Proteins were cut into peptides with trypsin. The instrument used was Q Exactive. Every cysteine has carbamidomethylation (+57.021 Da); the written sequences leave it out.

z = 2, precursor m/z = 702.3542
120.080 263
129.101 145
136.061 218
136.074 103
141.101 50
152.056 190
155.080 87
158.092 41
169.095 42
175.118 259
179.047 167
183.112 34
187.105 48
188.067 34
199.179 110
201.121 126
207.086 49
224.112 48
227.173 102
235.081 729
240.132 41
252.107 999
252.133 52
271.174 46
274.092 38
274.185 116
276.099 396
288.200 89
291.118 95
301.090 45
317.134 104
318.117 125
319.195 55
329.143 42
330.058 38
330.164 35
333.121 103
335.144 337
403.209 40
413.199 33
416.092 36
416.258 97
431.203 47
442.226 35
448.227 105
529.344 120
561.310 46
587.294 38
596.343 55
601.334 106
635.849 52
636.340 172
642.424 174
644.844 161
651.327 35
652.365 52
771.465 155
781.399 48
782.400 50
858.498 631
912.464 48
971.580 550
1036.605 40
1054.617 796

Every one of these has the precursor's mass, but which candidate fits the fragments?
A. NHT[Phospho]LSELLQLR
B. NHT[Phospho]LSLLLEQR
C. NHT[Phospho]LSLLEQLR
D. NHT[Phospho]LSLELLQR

NHT[Phospho]LSELLQLR, choice A.

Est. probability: 99%
Labelled peaks: 252.11 [b2], 1054.62 [y9-H3PO4], 235.08 [b2-NH3], 858.50 [y7], 971.58 [y8], 335.14 [b3-H3PO4], 175.12 [y1], 642.42 [y5], 771.47 [y6], 201.12 [int LS], 529.34 [y4], 199.18 [int LL-CO], 448.23 [b4-H3PO4], 227.17 [int LL], 416.26 [y3], 288.20 [y2], 596.34 [y10-H3PO4++], 224.11 [a2], 271.17 [y2-NH3], 158.09 [y1-NH3], 416.09 [b3-NH3], 330.16 [int LSE], 183.11 [int LS-H2O]